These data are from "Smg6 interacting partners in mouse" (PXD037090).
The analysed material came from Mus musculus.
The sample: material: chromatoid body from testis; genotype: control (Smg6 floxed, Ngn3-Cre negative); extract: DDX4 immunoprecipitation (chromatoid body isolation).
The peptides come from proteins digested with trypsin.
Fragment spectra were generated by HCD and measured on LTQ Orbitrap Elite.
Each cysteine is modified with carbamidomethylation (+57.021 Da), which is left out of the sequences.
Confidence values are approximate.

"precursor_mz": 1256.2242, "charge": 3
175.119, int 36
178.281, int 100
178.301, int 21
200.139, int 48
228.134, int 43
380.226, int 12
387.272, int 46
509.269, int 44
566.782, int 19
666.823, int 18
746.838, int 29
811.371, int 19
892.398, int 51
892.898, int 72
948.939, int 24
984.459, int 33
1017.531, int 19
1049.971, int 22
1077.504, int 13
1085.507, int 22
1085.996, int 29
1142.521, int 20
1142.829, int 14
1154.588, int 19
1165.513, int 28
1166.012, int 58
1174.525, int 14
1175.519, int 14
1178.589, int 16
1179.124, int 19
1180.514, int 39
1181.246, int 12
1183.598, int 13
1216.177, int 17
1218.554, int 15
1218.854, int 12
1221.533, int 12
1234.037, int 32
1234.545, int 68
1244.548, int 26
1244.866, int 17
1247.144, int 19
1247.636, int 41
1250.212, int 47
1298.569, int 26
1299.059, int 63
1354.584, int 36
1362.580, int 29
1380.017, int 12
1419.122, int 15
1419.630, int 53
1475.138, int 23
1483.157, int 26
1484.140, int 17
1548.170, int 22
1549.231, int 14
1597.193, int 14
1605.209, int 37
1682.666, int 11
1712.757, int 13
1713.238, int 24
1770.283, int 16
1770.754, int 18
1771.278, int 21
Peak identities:
y1: 175.119
a2: 200.139
b2: 228.134
y6++: 380.226
y3: 387.272
y8++: 509.269
y9++: 566.782
y11++: 666.823
y12++: 746.838
y14++: 892.398
y14++ M+1: 892.898
y15++: 948.939
y16++: 984.459
y8: 1017.531
y17++: 1049.971
y18++: 1085.507
y19++: 1165.513
y19++ M+1: 1166.012
y20++: 1234.037
y20++ M+1: 1234.545
prec-NH3+++: 1250.212
y21++: 1298.569
y21++ M+1: 1299.059
y22++: 1362.580
y23++: 1419.122
y23++ M+1: 1419.630
y24++: 1483.157
y28++: 1712.757
Peptide matches: {"NLNSENEQLQEHCAMAIYQCAEDEETRDLVR picked at isotope +1": "likely", "NLNSEN[Deamidated]EQLQEHCAMAIYQCAEDEETRDLVR": "long shot"}
Protein match: Outer dynein arm-docking complex subunit 2 (Odad2, B2RY50)